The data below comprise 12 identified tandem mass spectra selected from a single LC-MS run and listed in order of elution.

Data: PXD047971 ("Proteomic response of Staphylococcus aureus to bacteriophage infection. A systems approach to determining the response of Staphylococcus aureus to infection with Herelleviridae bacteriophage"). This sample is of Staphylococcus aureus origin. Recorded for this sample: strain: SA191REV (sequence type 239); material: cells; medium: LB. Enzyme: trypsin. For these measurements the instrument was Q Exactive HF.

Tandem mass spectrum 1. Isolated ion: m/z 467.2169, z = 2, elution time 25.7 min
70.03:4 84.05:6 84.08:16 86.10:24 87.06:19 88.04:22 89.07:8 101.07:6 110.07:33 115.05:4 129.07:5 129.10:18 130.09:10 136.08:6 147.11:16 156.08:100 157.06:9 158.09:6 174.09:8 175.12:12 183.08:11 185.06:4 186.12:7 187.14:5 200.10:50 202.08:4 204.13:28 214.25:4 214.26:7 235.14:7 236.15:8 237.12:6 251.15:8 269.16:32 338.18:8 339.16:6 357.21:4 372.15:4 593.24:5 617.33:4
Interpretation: NSDNEQVK
How sure: 90%
Cleavages seen: 3 of 7
Order not shown by the fragments: N1-S2, N4-V7
Peak labels:
84.05	imm E-H2O
84.08	imm K-NH3
87.06	a1
88.04	imm D
101.07	imm Q
129.10	y1-H2O
130.09	y1-NH3
147.11	y1
174.09	a2
185.06	b2-NH3
202.08	b2
357.21	y3-NH3
617.33	y5

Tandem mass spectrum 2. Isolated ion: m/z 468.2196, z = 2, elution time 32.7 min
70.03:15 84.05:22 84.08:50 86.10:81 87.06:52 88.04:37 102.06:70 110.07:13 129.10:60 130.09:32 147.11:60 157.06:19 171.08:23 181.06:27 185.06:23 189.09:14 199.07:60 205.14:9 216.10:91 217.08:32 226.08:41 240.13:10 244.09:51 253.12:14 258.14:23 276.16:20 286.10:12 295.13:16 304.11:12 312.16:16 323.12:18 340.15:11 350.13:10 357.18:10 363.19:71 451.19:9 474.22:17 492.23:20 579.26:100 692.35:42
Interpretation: NELSESEK
How sure: 99%
Cleavages seen: 6 of 7
Order not shown by the fragments: N1-E2
Peak labels:
84.05	imm E-H2O
84.08	imm K-NH3
86.10	imm L/I
87.06	a1
102.06	imm E
129.10	y1-H2O
130.09	y1-NH3
147.11	y1
189.09	int. SE-CO
199.07	int. SE-H2O
216.10	a2
217.08	int. SE
226.08	b2-H2O
244.09	b2
258.14	y2-H2O
276.16	y2
286.10	int. SES-H2O
304.11	int. SES
340.15	b3-NH3
357.18	b3
363.19	y3
474.22	y4-H2O
492.23	y4
579.26	y5
692.35	y6

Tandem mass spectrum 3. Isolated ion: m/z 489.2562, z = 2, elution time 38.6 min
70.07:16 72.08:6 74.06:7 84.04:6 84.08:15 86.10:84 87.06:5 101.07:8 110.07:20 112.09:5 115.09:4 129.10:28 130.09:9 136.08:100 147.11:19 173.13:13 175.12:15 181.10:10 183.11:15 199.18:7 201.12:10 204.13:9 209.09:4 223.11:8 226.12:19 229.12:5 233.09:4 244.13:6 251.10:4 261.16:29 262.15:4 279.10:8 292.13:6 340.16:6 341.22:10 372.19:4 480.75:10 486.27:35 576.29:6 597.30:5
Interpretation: LSYQPQNK
How sure: 95%
Cleavages seen: 4 of 7
Order not shown by the fragments: L1-S2, Y3-Q4, P5-Q6
Peak labels:
70.07	imm P
84.04	imm Q-NH3
84.08	imm K-NH3
86.10	imm L/I
87.06	imm N
101.07	imm Q
129.10	y1-H2O
130.09	y1-NH3
136.08	imm Y
147.11	y1
173.13	a2
183.11	b2-H2O
201.12	b2
223.11	int. SY-CO
226.12	int. QP
233.09	int. SY-H2O
244.13	y2-NH3
251.10	int. SY
261.16	y2
292.13	int. YQ
340.16	int. PQN
372.19	y3-NH3
486.27	y4
597.30	y5-NH3

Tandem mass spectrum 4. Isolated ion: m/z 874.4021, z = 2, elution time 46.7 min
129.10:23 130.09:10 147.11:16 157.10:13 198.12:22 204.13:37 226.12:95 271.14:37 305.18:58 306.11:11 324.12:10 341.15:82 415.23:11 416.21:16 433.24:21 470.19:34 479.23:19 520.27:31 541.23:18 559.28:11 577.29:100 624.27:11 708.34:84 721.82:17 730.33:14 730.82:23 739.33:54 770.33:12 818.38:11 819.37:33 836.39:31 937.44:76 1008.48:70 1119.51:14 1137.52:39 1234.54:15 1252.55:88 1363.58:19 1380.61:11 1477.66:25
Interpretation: VGNPQDEATQMGSQTGK
How sure: 99%
Cleavages seen: 15 of 16
Order not shown by the fragments: V1-G2
Peak labels:
129.10	a2
130.09	y1-NH3
147.11	y1
157.10	b2
198.12	int. PQ-CO
204.13	y2
226.12	int. PQ
271.14	b3
305.18	y3
341.15	int. PQD
415.23	y4-H2O
416.21	y4-NH3
433.24	y4
470.19	int. PQDE
479.23	b5-NH3
520.27	y5
541.23	int. PQDEA
559.28	y6-H2O
577.29	y6
708.34	y7
730.33	y14-H2O^2
730.82	y14-NH3^2
739.33	y14^2
818.38	y8-H2O
819.37	y8-NH3
836.39	y8
937.44	y9
1008.48	y10
1119.51	y11-H2O
1137.52	y11
1234.54	y12-H2O
1252.55	y12
1363.58	y13-NH3
1380.61	y13
1477.66	y14

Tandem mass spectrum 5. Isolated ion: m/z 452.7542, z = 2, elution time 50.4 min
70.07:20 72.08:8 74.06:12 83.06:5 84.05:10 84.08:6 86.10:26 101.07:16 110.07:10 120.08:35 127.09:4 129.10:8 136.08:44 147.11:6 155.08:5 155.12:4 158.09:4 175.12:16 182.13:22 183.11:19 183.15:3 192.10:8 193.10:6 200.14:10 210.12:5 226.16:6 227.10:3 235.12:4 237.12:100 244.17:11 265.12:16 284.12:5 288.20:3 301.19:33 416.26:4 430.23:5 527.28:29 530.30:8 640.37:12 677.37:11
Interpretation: QVFNQIR
How sure: 99%
Cleavages seen: 5 of 6
Order not shown by the fragments: Q1-V2
Peak labels:
72.08	imm V
84.05	imm Q-NH3
86.10	imm L/I
101.07	a1
120.08	imm F
158.09	y1-NH3
175.12	y1
200.14	a2
210.12	b2-H2O
288.20	y2
416.26	y3
530.30	y4
677.37	y5

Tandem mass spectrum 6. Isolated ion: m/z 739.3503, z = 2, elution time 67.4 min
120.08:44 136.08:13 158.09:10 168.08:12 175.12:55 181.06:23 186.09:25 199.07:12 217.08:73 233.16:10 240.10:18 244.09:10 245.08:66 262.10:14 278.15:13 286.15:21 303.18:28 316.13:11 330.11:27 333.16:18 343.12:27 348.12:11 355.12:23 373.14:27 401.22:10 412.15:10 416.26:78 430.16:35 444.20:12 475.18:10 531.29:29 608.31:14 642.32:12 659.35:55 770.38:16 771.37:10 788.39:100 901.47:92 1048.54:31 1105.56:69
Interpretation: DEQGFIEQDIQR
How sure: 99%
Cleavages seen: 10 of 11
Order not shown by the fragments: D1-E2
Peak labels:
120.08	imm F
158.09	y1-NH3
175.12	y1
186.09	int. QG
217.08	a2
244.09	int. QD
245.08	b2
286.15	y2-NH3
303.18	y2
333.16	int. QGF
355.12	b3-H2O
373.14	b3
412.15	b4-H2O
416.26	y3
430.16	b4
531.29	y4
608.31	y10-H2O^2
642.32	y5-NH3
659.35	y5
770.38	y6-H2O
788.39	y6
901.47	y7
1048.54	y8
1105.56	y9

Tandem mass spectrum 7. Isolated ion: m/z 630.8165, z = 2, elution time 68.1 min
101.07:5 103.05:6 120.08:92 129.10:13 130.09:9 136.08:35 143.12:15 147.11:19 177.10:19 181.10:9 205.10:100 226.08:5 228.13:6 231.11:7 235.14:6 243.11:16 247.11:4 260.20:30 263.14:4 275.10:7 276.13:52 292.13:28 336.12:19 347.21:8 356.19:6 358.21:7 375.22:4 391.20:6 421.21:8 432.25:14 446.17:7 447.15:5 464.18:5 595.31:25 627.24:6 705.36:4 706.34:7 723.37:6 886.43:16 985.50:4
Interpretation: FGAVYQYGDIK
How sure: 99%
Cleavages seen: 9 of 10
Order not shown by the fragments: F1-G2
Peak labels:
101.07	imm Q
120.08	imm F
129.10	y1-H2O
130.09	y1-NH3
136.08	imm Y
147.11	y1
177.10	a2
205.10	b2
228.13	int. GAV
235.14	int. VY-CO
260.20	y2
263.14	int. VY
276.13	b3
292.13	int. YQ
336.12	int. YGD
375.22	y3
391.20	int. VYQ
432.25	y4
464.18	int. QYGD
595.31	y5
705.36	y6-H2O
706.34	y6-NH3
723.37	y6
886.43	y7
985.50	y8

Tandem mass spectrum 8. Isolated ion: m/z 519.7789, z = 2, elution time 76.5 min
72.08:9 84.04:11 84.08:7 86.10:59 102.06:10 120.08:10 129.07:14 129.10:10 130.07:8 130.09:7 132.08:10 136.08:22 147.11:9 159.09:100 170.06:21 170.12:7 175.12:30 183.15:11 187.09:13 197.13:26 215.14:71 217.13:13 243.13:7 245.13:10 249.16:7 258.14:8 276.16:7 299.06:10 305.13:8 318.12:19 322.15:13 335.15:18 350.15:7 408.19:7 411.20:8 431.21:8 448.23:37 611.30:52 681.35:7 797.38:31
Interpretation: LPFYLEEK
How sure: 90%
Cleavages seen: 3 of 7
Order not shown by the fragments: L1-F3, Y4-E6
Peak labels:
84.04	imm E-H2O
84.08	imm K-NH3
86.10	imm L/I
102.06	imm E
120.08	imm F
129.10	y1-H2O
130.09	y1-NH3
136.08	imm Y
147.11	y1
183.15	a2
258.14	y2-H2O
276.16	y2
681.35	y5

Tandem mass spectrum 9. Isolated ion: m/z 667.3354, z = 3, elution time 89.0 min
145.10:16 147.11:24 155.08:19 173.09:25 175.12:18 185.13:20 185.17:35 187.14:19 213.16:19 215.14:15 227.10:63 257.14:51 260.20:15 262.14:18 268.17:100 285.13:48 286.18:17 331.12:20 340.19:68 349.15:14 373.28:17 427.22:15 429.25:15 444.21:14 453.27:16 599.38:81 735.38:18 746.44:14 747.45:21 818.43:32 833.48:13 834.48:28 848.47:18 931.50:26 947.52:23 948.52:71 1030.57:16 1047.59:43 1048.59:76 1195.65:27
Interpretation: IAVMTDSTSYLSQDLIDK
How sure: 90%
Cleavages seen: 5 of 17
Order not shown by the fragments: I1-A2, V3-Y10, S12-I16
Peak labels:
147.11	y1
185.13	b2
262.14	y2
818.43	y7
931.50	y8

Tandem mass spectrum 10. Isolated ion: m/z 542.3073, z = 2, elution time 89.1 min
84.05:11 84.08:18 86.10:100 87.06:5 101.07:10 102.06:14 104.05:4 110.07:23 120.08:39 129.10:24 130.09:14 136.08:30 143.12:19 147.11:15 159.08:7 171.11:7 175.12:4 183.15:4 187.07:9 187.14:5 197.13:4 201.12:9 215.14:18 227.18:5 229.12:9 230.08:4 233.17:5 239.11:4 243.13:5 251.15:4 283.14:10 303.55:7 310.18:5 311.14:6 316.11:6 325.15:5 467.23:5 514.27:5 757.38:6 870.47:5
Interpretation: LETLLGFYK
How sure: 98%
Cleavages seen: 4 of 8
Order not shown by the fragments: L1-E2, T3-L5, G6-F7
Peak labels:
84.05	imm E-H2O
84.08	imm K-NH3
86.10	imm L/I
102.06	imm E
120.08	imm F
129.10	y1-H2O
130.09	y1-NH3
136.08	imm Y
143.12	int. LG-CO
147.11	y1
171.11	int. LG
215.14	a2
227.18	int. LL
243.13	b2
283.14	int. FY-CO
310.18	y2
311.14	int. FY
514.27	y4

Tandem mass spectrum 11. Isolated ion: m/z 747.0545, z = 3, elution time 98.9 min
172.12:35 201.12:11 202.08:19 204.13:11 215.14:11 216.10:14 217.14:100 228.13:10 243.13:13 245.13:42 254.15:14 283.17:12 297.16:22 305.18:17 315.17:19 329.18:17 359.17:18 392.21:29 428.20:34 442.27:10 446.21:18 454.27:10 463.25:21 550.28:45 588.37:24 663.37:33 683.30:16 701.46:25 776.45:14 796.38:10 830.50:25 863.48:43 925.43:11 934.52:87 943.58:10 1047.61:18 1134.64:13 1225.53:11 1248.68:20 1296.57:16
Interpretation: STDELHLENGEALEISQLLK
How sure: 90%
Cleavages seen: 8 of 19
Order not shown by the fragments: S1-H6, N9-E11, S16-K20
Peak labels:
588.37	y5
683.30	b6
701.46	y6
796.38	b7
830.50	y7
925.43	b8
943.58	y8
1225.53	b11
1296.57	b12

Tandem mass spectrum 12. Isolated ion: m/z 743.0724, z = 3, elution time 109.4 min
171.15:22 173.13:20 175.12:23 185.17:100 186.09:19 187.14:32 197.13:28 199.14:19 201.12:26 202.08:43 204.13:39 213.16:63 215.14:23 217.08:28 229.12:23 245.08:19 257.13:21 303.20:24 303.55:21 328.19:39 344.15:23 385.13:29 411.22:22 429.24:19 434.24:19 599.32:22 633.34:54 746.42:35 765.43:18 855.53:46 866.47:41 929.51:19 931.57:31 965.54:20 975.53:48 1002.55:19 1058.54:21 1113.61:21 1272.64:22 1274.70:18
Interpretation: VIDTPLAESNIVGTAIGAAMVGK
How sure: 90%
Cleavages seen: 9 of 22
Order not shown by the fragments: V1-I2, P5-V12, G13-A15, G17-A19, G22-K23
Peak labels:
185.17	a2
204.13	y2
213.16	b2
303.20	y3
328.19	b3
411.22	b4-H2O
429.24	b4
434.24	y4
633.34	y7
746.42	y8
975.53	y11